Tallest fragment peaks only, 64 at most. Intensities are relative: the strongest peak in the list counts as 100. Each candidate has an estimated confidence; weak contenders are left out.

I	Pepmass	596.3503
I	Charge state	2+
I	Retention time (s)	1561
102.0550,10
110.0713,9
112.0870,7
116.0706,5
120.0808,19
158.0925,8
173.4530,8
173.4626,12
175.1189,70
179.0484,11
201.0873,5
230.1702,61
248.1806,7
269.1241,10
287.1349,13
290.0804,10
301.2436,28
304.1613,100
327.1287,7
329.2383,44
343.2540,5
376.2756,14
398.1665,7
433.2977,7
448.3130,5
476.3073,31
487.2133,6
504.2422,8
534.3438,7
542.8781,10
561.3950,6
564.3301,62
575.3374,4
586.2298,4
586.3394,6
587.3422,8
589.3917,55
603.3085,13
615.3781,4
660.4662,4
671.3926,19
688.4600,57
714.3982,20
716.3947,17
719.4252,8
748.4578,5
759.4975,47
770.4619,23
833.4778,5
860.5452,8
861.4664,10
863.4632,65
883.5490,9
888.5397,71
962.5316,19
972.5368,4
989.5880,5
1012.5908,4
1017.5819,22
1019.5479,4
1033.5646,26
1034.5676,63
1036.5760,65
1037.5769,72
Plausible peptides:
#1 [TMT6plex]-VFLVAEER | confident
Calculated monoisotopic mass: 1190.6862 Da | Mass error: -0.1 ppm | Share of listed intensity explained: 58% | Species: Homo sapiens | Measured neutral mass: 1190.686 Da | Residues whose order the peaks leave open: none
Fragment ions: {"102.0550": "immonium E", "112.0870": "immonium R-NH3", "120.0808": "immonium F", "158.0925": "y_1-NH3", "175.1189": "y_1", "201.0873": "int(AE)", "230.1702": "cleaved tag", "287.1349": "y_2-NH3", "301.2436": "a_1", "304.1613": "y_2", "329.2383": "b_1", "448.3130": "a_2", "476.3073": "b_2", "487.2133": "y_4-NH3", "504.2422": "y_4", "561.3950": "a_3", "587.3422": "precursor-H2O²⁺", "589.3917": "b_3", "603.3085": "y_5", "660.4662": "a_4", "688.4600": "b_4", "716.3947": "y_6", "759.4975": "b_5", "860.5452": "a_6", "863.4632": "y_7", "888.5397": "b_6", "989.5880": "a_7", "1017.5819": "b_7"}

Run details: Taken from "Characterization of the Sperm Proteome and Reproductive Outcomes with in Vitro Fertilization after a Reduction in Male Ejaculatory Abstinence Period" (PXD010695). Origin (species): Homo sapiens. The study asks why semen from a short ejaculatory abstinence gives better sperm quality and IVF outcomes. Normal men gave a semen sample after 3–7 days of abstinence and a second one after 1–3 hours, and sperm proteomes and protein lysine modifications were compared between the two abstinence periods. Conditions of this sample: material: sperm from semen; clinical group: normal. Proteolytic enzyme: trypsin. Fragmentation by HCD; spectra measured on Orbitrap Fusion.